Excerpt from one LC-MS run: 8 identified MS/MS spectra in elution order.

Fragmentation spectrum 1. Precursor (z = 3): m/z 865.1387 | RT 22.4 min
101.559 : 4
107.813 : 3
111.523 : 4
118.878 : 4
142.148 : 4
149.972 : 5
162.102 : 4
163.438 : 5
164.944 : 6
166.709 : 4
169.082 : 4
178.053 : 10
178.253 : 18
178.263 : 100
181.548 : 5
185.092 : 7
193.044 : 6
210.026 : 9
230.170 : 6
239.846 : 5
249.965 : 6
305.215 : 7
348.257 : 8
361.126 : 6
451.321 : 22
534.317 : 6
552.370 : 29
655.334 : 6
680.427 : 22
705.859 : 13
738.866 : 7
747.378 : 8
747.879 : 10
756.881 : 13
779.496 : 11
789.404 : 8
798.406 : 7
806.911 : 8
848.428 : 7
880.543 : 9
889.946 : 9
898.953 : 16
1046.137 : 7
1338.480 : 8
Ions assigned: 552.370 (y2), 680.427 (y3), 451.321 (y1), 898.953 (b15-H2O²⁺), 705.859 (b11²⁺), 779.496 (y4), 747.879 (b12-NH3²⁺), 880.543 (y5), 806.911 (b13²⁺), 747.378 (b12-H2O²⁺), 305.215 (tag ion), 848.428 (b14-H2O²⁺), 655.334 (b10²⁺)
Top hit: [TMTpro]-RLENGSSSSSTTTTTVQTK[TMTpro]
Assignment confidence: strong, 90%
Alternative assignments: none
Elemental formula: C94[13C]14H187N27[15N]4O41
Calculated monoisotopic mass: 2592.3852 Da
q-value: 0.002
Source protein: Smoothelin (Smtn, Q921U8)

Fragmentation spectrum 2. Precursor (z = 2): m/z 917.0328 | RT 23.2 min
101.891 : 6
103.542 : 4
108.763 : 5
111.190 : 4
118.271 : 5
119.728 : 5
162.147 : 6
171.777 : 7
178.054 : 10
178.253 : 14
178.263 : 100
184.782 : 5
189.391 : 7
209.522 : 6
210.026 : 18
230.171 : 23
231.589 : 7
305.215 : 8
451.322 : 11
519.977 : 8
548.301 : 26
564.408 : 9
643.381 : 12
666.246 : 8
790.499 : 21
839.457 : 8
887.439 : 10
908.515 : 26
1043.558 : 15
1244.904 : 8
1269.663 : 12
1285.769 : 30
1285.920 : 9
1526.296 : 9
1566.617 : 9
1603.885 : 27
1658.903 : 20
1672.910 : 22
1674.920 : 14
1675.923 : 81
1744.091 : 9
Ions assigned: 1285.769 (y8), 908.515 (precursor-NH3²⁺), 548.301 (b3), 790.499 (y4), 1043.558 (b7), 643.381 (y8²⁺), 1269.663 (b9), 451.322 (y1), 564.408 (y2), 305.215 (tag ion)
Top hit: [TMTpro]-GGEPNQRPELK[TMTpro]
Assignment confidence: very strong, 98%
Alternative assignments: none
Elemental formula: C67[13C]14H135N19[15N]4O24
Calculated monoisotopic mass: 1832.0401 Da
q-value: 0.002

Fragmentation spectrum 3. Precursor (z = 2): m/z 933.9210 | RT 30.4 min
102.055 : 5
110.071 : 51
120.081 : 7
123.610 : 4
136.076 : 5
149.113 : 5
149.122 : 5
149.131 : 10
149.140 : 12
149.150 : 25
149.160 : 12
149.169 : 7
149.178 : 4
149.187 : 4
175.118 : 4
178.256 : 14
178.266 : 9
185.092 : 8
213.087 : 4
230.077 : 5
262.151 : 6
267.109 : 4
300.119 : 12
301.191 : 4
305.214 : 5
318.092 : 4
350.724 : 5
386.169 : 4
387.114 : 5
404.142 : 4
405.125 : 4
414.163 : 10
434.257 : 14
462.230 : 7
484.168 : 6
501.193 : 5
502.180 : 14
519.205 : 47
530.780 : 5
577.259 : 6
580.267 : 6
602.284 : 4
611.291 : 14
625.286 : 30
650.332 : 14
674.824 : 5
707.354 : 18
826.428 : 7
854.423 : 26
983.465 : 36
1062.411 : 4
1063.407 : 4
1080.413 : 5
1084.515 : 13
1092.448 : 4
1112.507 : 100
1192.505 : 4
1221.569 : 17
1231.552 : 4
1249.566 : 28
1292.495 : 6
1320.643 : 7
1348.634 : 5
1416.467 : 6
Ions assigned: 1112.507 (b7), 110.071 (imm H), 519.205 (y5), 983.465 (b6), 625.286 (b8²⁺), 1249.566 (b8), 854.423 (b5), 707.354 (b4), 1221.569 (a8), 434.257 (b1), 502.180 (y5-NH3), 650.332 (b3), 1084.515 (a7), 300.119 (int PSD), 414.163 (int PSDN), 185.092 (int PS), 120.081 (imm F), 1320.643 (a9), 826.428 (a5), 674.824 (b9²⁺), 102.055 (imm E), 305.214 (tag ion), 230.077 (int DN), 1348.634 (b9), 501.193 (y5-H2O), 318.092 (y3-NH3), 267.109 (int EH), 404.142 (y4-H2O), 405.125 (y4-NH3), 1231.552 (b8-H2O)
Top hit: [TMTpro]-ESEGFEEHVPSDNS
Assignment confidence: very strong, 99%
Alternative assignments: none
Elemental formula: C72[13C]7H116N18[15N]2O32
Calculated monoisotopic mass: 1865.8240 Da
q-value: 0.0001
Source protein: Protein yippee-like 5 (Ypel5, P62700)

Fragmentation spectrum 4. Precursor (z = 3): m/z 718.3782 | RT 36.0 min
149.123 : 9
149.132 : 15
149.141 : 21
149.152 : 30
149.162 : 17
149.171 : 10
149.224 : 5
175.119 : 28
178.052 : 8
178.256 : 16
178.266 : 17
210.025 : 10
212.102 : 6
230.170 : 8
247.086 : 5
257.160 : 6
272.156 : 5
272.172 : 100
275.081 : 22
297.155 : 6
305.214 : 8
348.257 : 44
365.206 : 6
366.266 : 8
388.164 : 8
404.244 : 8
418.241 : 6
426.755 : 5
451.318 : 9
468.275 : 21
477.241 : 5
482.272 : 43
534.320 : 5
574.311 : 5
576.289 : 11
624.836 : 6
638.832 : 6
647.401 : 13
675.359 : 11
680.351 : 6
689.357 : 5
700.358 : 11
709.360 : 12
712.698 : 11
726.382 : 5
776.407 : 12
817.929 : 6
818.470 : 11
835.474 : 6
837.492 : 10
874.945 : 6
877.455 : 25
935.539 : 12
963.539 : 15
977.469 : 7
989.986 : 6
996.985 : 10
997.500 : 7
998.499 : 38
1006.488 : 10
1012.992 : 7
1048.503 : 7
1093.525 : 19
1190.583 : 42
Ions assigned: 482.272 (b6²⁺), 1190.583 (y11), 175.119 (y1), 877.455 (y8), 1093.525 (y10), 963.539 (b6), 776.407 (y7), 935.539 (a6), 576.289 (y5), 675.359 (y6), 712.698 (precursor-NH3³⁺), 1006.488 (y9), 305.214 (tag ion), 874.945 (b14²⁺), 835.474 (b5), 680.351 (b10-H2O²⁺), 418.241 (b5²⁺), 257.160 (y2-NH3), 817.929 (b13²⁺), 638.832 (b9²⁺), 297.155 (int AQP), 574.311 (b8²⁺), 689.357 (b10²⁺)
Top hit: [TMTpro]-RMTAAQPSETTVGNMVR
Assignment confidence: very strong, 99%
Alternative assignments: none
Elemental formula: C82[13C]7H154N26[15N]2O29S2
Calculated monoisotopic mass: 2152.1053 Da
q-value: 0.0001
Source protein: Translation initiation factor eIF2B subunit beta (Eif2b2, Q99LD9)

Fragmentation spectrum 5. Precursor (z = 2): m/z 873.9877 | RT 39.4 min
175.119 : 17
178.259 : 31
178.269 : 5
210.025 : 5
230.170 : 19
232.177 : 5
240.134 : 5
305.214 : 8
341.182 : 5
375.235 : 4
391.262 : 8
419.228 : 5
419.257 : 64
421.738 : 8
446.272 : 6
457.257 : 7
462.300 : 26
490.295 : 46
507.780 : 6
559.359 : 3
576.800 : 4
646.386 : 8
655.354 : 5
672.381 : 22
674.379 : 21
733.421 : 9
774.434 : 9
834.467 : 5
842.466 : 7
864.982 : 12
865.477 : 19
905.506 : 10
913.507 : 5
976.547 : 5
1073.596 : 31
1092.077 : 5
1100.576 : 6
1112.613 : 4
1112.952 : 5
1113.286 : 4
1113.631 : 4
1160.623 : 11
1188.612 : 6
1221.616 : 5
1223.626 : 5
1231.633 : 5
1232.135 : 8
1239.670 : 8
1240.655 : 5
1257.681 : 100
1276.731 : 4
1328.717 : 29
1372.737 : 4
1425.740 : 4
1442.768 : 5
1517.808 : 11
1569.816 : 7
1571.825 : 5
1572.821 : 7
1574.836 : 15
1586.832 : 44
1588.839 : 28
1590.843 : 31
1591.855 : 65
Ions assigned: 1257.681 (y13), 419.257 (b1), 490.295 (b2), 1073.596 (y11), 1328.717 (y14), 462.300 (a2), 674.379 (b4), 865.477 (precursor-NH3²⁺), 175.119 (y1), 864.982 (precursor-H2O²⁺), 1160.623 (y12), 905.506 (y9), 733.421 (y7), 1239.670 (y13-H2O), 305.214 (tag ion), 391.262 (a1), 646.386 (y6), 842.466 (b6), 446.272 (y4), 1188.612 (b10), 341.182 (int PAAT), 834.467 (y8), 240.134 (int PAA), 913.507 (b7), 1240.655 (y13-NH3), 976.547 (y10), 375.235 (y3), 1372.737 (b12), 559.359 (y5)
Top hit: [TMTpro]-NAPSPAATSSLAISR
Assignment confidence: very strong, 99%
Alternative assignments: none
Elemental formula: C68[13C]7H128N20[15N]2O25
Calculated monoisotopic mass: 1745.9597 Da
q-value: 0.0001
Source protein: L-2-hydroxyglutarate dehydrogenase, mitochondrial (L2hgdh, Q91YP0)

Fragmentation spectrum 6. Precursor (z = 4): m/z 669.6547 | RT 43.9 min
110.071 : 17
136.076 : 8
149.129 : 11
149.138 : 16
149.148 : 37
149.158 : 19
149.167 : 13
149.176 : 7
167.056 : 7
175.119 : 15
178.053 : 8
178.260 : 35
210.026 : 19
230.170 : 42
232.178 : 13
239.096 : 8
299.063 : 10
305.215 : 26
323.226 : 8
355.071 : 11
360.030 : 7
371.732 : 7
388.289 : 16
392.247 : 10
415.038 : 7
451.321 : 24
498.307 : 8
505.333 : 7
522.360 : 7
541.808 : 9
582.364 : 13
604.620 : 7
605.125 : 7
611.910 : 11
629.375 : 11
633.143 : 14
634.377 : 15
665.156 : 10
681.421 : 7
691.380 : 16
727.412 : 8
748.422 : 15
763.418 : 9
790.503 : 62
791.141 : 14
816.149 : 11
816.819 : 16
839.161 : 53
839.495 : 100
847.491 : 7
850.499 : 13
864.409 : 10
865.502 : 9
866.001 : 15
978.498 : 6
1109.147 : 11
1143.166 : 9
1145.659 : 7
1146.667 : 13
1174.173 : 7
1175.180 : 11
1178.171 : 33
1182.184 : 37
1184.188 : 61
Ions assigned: 790.503 (y4), 305.215 (tag ion), 634.377 (b3), 629.375 (b8³⁺), 611.910 (y5²⁺), 665.156 (precursor-H2O⁴⁺), 392.247 (b1), 763.418 (b4), 727.412 (b7²⁺), 505.333 (b2), 681.421 (y9³⁺)
Top hit: [TMTpro]-SIEEEK[TMTpro]EK[TMTpro]PK[TMTpro]LE
Assignment confidence: strong, 90%
Alternative assignments: none
Elemental formula: C95[13C]28H207N19[15N]8O36
Calculated monoisotopic mass: 2674.5899 Da
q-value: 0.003
Source protein: Androgen-induced gene 1 protein (Aig1, Q9D8B1)

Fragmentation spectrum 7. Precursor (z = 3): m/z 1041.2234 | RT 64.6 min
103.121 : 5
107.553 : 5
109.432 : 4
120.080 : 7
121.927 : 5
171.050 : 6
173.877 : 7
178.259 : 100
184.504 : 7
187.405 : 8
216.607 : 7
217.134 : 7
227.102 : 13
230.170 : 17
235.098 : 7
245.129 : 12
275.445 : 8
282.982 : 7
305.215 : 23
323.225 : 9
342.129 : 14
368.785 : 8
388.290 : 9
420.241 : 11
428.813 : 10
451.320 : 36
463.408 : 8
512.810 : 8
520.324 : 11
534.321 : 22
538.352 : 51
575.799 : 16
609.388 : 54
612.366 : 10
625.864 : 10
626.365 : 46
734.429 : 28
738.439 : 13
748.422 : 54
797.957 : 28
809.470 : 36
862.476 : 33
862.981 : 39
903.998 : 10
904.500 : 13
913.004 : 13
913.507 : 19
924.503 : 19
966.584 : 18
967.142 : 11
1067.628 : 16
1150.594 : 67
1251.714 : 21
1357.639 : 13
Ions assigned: 1150.594 (y8), 748.422 (b8²⁺), 609.388 (y3), 538.352 (y2), 626.365 (b6²⁺), 862.981 (b10²⁺ isotope), 451.320 (y1), 809.470 (y5), 862.476 (b10²⁺), 797.957 (b9²⁺), 305.215 (tag ion), 534.321 (b4²⁺), 1251.714 (b6), 924.503 (y6), 913.507 (b11²⁺ isotope), 966.584 (b3), 1067.628 (b4), 575.799 (y8²⁺), 342.129 (int PED), 913.004 (b11²⁺), 227.102 (int PE), 738.439 (y4), 904.500 (b11-NH3²⁺), 245.129 (int PF), 420.241 (b1), 903.998 (b11-H2O²⁺), 217.134 (int PF-CO), 120.080 (imm F)
Top hit: [TMTpro]-DK[TMTpro]NTPSPFVETFPEDAEASK[TMTpro]
Assignment confidence: very strong, 99%
Alternative assignments: none
Elemental formula: C121[13C]21H220N26[15N]6O45
Calculated monoisotopic mass: 3120.6437 Da
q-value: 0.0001
Source protein: Glutamate--cysteine ligase catalytic subunit (Gclc, P97494)

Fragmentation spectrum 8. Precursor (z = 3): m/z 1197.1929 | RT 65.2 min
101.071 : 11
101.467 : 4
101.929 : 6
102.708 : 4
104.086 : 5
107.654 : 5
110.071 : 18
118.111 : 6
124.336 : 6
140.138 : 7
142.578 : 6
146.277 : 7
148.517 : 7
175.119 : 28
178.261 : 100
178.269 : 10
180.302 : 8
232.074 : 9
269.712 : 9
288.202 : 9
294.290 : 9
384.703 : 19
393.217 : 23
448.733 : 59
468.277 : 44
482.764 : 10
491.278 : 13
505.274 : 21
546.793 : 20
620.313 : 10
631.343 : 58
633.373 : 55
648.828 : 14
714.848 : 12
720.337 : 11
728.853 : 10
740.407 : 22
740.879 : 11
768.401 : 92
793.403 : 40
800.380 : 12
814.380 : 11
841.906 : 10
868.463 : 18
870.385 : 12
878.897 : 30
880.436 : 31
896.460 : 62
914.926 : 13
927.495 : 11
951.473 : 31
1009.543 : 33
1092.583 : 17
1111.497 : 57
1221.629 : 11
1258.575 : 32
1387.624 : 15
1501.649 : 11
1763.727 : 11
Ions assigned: 768.401 (b3), 896.460 (b4), 448.733 (b4²⁺), 631.343 (b2), 1111.497 (y9), 633.373 (y5), 468.277 (b1), 793.403 (y6), 1009.543 (b5), 1258.575 (y10), 951.473 (y8), 880.436 (y7), 878.897 (b12²⁺), 175.119 (y1), 740.407 (a3), 505.274 (b5²⁺), 546.793 (b6-H2O²⁺), 384.703 (b3²⁺), 110.071 (imm H), 868.463 (a4), 1092.583 (b6-H2O), 1387.624 (y11), 648.828 (b8²⁺), 870.385 (b12-NH3²⁺), 720.337 (b9-NH3²⁺), 1221.629 (b7-H2O), 1501.649 (y12), 814.380 (b11²⁺), 101.071 (imm Q), 728.853 (b9²⁺), 620.313 (b7²⁺), 288.202 (y2), 232.074 (int AC[Carbamidomethyl])
Top hit: [TMTpro]-YYHQLTEGC[Carbamidomethyl]GNEAC[Carbamidomethyl]TNEFC[Carbamidomethyl]ASC[Carbamidomethyl]PTFLR
Assignment confidence: very strong, 99%
Alternative assignments: none
Elemental formula: C146[13C]7H226N40[15N]2O50S4
Calculated monoisotopic mass: 3588.5491 Da
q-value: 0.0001
Source protein: Ubiquitin-protein ligase E3A (Ube3a, O08759)

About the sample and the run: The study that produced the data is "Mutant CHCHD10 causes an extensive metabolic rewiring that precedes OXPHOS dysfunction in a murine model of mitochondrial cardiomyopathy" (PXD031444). The biological source of the sample is Mus musculus. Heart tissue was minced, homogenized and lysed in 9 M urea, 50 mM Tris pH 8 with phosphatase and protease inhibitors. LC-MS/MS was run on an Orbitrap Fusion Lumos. Experimental condition: material: heart. The protease used was trypsin. Run on Orbitrap Fusion Lumos, fragmented with HCD.